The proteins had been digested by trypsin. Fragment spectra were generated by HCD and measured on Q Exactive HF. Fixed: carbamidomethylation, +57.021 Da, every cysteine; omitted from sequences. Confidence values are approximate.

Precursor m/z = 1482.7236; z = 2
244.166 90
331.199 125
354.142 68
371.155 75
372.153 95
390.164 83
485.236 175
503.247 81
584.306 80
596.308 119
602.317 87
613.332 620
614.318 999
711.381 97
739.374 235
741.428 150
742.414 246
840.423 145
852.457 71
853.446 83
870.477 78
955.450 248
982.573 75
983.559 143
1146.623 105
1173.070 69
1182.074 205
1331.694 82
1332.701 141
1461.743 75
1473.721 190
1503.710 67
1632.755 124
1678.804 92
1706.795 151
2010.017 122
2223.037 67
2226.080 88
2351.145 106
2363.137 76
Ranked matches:
  SSQSIVHTN[Deamidated]GNTYLEWYLQKPGQ[Deamidated]SPK | 99%
Mods: deamidation on N9 and deamidation on Q23; Chemical formula: C132H198N34O44; Monoisotopic mass: 2963.4301 Da; Precursor error: +0.9 ppm; Explained intensity: 81%; Cleavages seen: 15 of 25; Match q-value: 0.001
Fragment annotation: 614.318: y(6); 955.450: b(9); 742.414: y(7); 739.374: b(7); 1182.074: y(20) 2+; 1473.721: parent-H2O 2+; 485.236: b(5)-H2O; 840.423: b(8); 983.559: y(9); 1332.701: y(11); 331.199: y(3); 1632.755: b(15); 2010.017: y(17); 596.308: y(6)-H2O; 2351.145: b(20); 1146.623: y(10); 711.381: a(7); 372.153: b(4)-H2O; 244.166: y(2); 2226.080: y(19); 602.317: b(6); 390.164: b(4); 853.446: y(8)-NH3; 503.247: b(5); 584.306: b(6)-H2O; 870.477: y(8); 2363.137: y(20); 1461.743: y(12); 371.155: internal PGQ[Deamidated]S; 852.457: y(8)-H2O; 1173.070: y(20)-H2O 2+; 354.142: internal HTN[Deamidated]; 1503.710: b(14); 2223.037: b(19)